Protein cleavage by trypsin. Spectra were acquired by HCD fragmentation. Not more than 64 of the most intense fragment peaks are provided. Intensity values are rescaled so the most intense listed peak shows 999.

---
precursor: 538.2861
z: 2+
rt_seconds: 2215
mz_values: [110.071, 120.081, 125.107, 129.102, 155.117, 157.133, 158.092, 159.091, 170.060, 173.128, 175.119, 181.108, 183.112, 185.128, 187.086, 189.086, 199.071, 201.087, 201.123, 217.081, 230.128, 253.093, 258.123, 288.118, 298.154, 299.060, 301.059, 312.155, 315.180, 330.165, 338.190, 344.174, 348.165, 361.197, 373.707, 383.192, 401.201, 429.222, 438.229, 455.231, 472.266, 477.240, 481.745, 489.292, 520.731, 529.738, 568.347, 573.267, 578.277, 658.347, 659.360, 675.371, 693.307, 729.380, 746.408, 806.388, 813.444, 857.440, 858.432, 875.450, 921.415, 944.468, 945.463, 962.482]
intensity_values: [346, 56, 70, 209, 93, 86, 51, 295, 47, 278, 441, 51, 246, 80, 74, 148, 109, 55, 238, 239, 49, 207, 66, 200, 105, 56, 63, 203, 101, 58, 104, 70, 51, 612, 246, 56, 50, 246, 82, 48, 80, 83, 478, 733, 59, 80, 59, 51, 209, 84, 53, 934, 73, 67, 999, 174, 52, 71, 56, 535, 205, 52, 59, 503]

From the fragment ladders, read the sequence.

From precursor m/z 538.2861 and charge 2+, the neutral mass comes to 1074.558 Da.

y ions in order from the C-terminus, measured from water plus a proton (19.018):
y1 175.119: +156.101 = R
y2 361.197: +186.078 = W
y3 489.292: +128.095 = K
y4 675.371: +186.079 = W
y5 746.408: +71.037 = A
y6 875.450: +129.042 = E
y7 962.482: +87.032 = S
How far from the last y ion to MH+? 113.08 = L/I

Start at 1.007 (a proton) and follow the b series from the N-terminus:
b2 201.123: +200.116 = a gap (could be L/I + S, or T + V, in either order)
b3 330.165: +129.042 = E
b4 401.201: +71.036 = A

Answer: the peptide is LSEAWKWR, with calculated mass 1074.561 Da. Telling L from I takes more than these masses.

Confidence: near certain, 99%
Fragment assignments: [(175.119, "y(1)"), (361.197, "y(2)"), (489.292, "y(3)"), (675.371, "y(4)"), (338.190, "y(4)++"), (746.408, "y(5)"), (373.707, "y(5)++"), (875.450, "y(6)"), (438.229, "y(6)++"), (962.482, "y(7)"), (481.745, "y(7)++"), (201.123, "b(2)"), (330.165, "b(3)"), (401.201, "b(4)"), (158.092, "y(1)-NH3"), (344.174, "y(2)-NH3"), (472.266, "y(3)-NH3"), (658.347, "y(4)-NH3"), (729.380, "y(5)-NH3"), (857.440, "y(6)-H2O"), (429.222, "y(6)-H2O++"), (944.468, "y(7)-H2O"), (945.463, "y(7)-NH3"), (183.112, "b(2)-H2O"), (312.155, "b(3)-H2O"), (383.192, "b(4)-H2O"), (173.128, "a(2)"), (189.086, "internal SE-CO"), (199.071, "internal SE-H2O"), (201.087, "internal EA"), (217.081, "internal SE"), (230.128, "internal AW-CO"), (258.123, "internal AW"), (288.118, "internal SEA"), (315.180, "internal WK"), (159.091, "immonium W")]